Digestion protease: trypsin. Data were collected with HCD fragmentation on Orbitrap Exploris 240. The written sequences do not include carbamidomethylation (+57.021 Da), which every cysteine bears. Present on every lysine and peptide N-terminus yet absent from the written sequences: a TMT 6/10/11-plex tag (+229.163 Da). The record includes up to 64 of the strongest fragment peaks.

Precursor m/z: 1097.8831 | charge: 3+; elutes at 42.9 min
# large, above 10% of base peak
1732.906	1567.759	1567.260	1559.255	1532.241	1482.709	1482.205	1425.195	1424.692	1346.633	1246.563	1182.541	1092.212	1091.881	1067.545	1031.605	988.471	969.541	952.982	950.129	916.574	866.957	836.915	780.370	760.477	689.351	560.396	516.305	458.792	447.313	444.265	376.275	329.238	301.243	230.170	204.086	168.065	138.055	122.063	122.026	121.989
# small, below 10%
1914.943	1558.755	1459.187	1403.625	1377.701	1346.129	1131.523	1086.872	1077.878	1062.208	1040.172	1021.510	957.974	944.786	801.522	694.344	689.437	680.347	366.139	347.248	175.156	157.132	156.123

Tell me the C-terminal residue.
K = lysine.

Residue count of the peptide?
Peptide length = 22 residues.

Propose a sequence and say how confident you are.
- VN[+0.9840]KECCHGDLLECADDRAELAK | very strong

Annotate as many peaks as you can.
230.170 cleaved tag
301.243 a1
329.238 b1
376.275 y1
444.265 b2
447.313 y2
458.792 y6(2+)
516.305 y7(2+)
560.396 y3
680.347 y10-18(2+)
689.351 y10(2+)
689.437 y4
694.344 b7(2+)
760.477 y5
780.370 b9(2+)
801.522 b3
836.915 b10(2+)
866.957 y13(2+)
916.574 y6
950.129 y20(3+)
952.982 y15(2+)
957.974 b12(2+)
988.471 y21(3+)
1021.510 y16(2+)
1031.605 y7
1091.881 precursor-18(3+)
1092.212 precursor-17(3+)
1377.701 y10
1424.692 y20(2+)
1425.195 y20(2+) isotope
1482.205 y21(2+)
1482.709 y21(2+) isotope
1732.906 y13
1914.943 b12